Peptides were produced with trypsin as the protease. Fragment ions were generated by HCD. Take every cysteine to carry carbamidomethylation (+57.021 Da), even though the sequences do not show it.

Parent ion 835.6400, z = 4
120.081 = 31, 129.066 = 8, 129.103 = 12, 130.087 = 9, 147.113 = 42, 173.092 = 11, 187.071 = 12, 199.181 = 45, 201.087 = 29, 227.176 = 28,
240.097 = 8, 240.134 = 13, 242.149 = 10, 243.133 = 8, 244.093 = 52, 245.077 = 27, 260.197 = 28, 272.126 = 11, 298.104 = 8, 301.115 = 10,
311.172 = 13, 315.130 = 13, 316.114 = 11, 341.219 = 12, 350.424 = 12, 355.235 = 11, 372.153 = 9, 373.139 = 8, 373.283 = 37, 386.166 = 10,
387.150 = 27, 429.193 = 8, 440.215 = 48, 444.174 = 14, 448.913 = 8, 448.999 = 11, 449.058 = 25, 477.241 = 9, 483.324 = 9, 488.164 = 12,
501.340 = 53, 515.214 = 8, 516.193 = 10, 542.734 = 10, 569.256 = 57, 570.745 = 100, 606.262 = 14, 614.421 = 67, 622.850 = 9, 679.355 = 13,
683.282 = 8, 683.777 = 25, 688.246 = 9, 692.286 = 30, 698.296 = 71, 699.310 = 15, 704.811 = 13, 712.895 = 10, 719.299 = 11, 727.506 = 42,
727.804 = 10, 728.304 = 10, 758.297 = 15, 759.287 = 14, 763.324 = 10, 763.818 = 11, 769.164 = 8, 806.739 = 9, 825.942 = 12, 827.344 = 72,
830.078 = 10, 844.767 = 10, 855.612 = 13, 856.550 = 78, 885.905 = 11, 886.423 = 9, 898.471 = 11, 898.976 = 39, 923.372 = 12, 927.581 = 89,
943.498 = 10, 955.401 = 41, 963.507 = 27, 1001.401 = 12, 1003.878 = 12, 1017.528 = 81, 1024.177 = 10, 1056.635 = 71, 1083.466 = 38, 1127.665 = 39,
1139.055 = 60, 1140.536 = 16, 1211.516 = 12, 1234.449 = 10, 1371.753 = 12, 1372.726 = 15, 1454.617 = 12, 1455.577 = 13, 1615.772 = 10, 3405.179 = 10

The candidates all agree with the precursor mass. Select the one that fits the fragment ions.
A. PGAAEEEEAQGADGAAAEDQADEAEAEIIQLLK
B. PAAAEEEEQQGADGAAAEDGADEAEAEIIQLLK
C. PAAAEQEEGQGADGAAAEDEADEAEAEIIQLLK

It's B: PAAAEEEEQQGADGAAAEDGADEAEAEIIQLLK.

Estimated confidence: 0.99
Ion assignments:
147.113 y(1) +K
260.197 y(2) +L
373.283 y(3) +L
501.340 y(4) +Q
614.421 y(5) +I
727.506 y(6) +I
856.550 y(7) +E
927.581 y(8) +A
1056.635 y(9) +E
1127.665 y(10) +A
1371.753 y(12) +DE
240.134 b(3) +PAA
311.172 b(4) +A
440.215 b(5) +E
569.256 b(6) +E
698.296 b(7) +E
827.344 b(8) +E
955.401 b(9) +Q
1083.466 b(10) +Q
1211.516 b(12) +GA
1454.617 b(15) +DGA
129.103 y(1)-H2O
130.087 y(1)-NH3
712.895 y(13)-H2O++
129.066 GA internal
173.092 AE-CO internal
187.071 AD internal
199.181 II-CO internal
201.087 AE internal
227.176 II internal
242.149 IQ internal
243.133 EI internal
244.093 GAD internal
245.077 ED internal
272.126 AAE internal
298.104 AED-H2O internal
301.115 GADG internal
315.130 ADGA internal
316.114 AED internal
355.235 IIQ internal
372.153 QGAD internal
373.139 AEDG internal
386.166 EQQ internal
387.150 EEQ internal
516.193 EEEQ internal